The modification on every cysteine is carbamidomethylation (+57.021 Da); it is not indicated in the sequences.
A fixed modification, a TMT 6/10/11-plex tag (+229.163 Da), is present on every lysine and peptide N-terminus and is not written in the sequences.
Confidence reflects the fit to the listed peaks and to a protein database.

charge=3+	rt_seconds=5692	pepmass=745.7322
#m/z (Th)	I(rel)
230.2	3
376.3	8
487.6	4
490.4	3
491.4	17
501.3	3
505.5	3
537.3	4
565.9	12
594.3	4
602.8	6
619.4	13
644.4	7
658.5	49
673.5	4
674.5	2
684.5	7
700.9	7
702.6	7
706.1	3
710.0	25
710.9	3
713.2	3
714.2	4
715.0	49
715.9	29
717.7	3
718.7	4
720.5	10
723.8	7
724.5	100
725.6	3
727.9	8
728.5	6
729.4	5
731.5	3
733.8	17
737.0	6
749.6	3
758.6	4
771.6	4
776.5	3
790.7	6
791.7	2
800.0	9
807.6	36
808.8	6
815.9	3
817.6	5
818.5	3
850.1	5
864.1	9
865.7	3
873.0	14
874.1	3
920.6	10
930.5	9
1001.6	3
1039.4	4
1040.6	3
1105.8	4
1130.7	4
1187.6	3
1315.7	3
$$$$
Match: GHIFGPYEGQISTQDK
Probability: 0.99
Other contenders: none
Mods: only the fixed ones
Molecular formula: C95[13C]8H157N23[15N]2O30
Calculated mass: 2234.1737 Da
Backbone bonds with an ion: 11 of 15
From protein: PR domain-containing protein 11 (PRDM11, Q9NQV5)
Residues: 173-188
Species: Homo sapiens
Fragment ions: y1 (376.3); y2 (491.4); y3 (619.4); y4 (720.5); y5 (807.6); y6 (920.6); y8 (1105.8); y12 2+ (776.5); y13 2+ (850.1); b3 (537.3); b4 (684.5); b7 (1001.6); b7 2+ (501.3); b8 (1130.7); b8 2+ (565.9); b9 (1187.6); b9 2+ (594.3); b10 (1315.7); b10 2+ (658.5); b11 2+ (715.0); b12 2+ (758.6); b14 2+ (873.0); b15 2+ (930.5); y4-H2O (702.6); b5-NH3 (724.5); b13-H2O 2+ (800.0); b14-H2O 2+ (864.1); b5-NH3 13C (725.6); y5 13C (808.8)

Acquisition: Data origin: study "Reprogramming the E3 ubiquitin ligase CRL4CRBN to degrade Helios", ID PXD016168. The biological material was derived from Homo sapiens. Sample details: run type: fraction series; strain: Jurkat; material: cells; health: T-cell acute lymphoblastic leukemia cell line; time: 4 hours; tmt channels: vehicle (DMSO) x3, ALV1 1 µM, ALV2 1 µM; fraction: 13. The proteins had been digested by trypsin. For these measurements the instrument was Orbitrap Fusion Lumos and fragmentation was done by CID. Fragment masses are of low resolution, good to about 0.5 m/z.